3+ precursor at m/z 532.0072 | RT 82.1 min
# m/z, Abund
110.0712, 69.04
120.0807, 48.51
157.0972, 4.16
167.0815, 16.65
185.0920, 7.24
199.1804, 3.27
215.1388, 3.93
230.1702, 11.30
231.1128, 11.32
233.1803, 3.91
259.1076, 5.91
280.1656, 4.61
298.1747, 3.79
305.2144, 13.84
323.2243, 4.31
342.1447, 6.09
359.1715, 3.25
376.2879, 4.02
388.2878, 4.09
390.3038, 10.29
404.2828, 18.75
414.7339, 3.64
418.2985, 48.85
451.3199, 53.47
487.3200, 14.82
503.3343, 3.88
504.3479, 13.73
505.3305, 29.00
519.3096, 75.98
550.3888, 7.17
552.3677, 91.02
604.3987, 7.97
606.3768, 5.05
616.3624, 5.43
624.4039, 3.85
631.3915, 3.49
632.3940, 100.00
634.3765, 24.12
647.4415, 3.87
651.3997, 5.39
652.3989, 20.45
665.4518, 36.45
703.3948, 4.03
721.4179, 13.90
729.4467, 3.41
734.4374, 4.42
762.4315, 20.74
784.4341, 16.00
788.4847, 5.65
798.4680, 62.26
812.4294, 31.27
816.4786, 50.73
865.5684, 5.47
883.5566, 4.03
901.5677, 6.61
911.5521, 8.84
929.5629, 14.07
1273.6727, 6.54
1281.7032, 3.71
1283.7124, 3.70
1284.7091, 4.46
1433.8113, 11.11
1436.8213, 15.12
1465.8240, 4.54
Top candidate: (tmtpro)-VDIPSIITK(tmtpro)
Certainty: 0.99
Could also be: nothing close
Mods: a TMTpro tag on the N-terminus and a TMTpro tag on K9
Calculated monoisotopic mass: 1592.9998 Da
Mass error: -0.0 ppm
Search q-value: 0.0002
Protein match: Sorting nexin 14 (Snx14, A0A8I6AT69)
Position in protein: 211-219
Measured neutral mass: 1593.000 Da
Marked peaks:
m/z 632.3940: b3
m/z 552.3677: y2
m/z 519.3096: b2
m/z 798.4680: b5-H2O
m/z 451.3199: y1
m/z 816.4786: b5
m/z 665.4518: y3
m/z 404.2828: b1
m/z 167.0815: internal PS-H2O
m/z 929.5629: b6
m/z 305.2144: tag ion
m/z 911.5521: b6-H2O
m/z 604.3987: a3
m/z 185.0920: internal PS
m/z 901.5677: a6
m/z 788.4847: a5
m/z 865.5684: y5
m/z 280.1656: internal IPS-H2O
m/z 157.0972: internal PS-CO
m/z 376.2879: a1
m/z 215.1388: internal IT
m/z 647.4415: y3-H2O
m/z 298.1747: internal IPS
m/z 729.4467: b4

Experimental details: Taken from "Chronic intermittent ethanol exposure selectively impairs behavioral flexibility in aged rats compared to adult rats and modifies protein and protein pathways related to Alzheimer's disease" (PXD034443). In terms of species, the sample is from Rattus norvegicus. The sample: material: hippocampus; time: young adult (8 weeks old at start); tmt mix: ethanol gavage and water gavage rats; fraction: 14. The proteins had been digested by trypsin. Acquisition was done on Q Exactive HF.